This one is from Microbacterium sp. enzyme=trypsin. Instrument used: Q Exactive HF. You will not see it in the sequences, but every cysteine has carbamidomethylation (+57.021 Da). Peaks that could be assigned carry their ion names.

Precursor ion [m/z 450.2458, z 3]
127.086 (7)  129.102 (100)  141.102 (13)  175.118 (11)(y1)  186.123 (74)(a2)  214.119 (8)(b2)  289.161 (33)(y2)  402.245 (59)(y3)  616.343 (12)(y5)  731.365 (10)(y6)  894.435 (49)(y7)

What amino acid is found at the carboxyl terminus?
The residue is arginine (R).

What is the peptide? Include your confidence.
  NVLKYDDVLNR (confidence 99%)

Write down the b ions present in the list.
b2.

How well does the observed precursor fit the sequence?
The error is +0.7 ppm relative to the theoretical m/z of 450.2455.

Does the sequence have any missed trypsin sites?
Cleavage was missed after K4, for a total of 1.

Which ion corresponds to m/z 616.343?
The ion y5 accounts for m/z 616.343: the last 5 residues (DVLNR), charge 1+.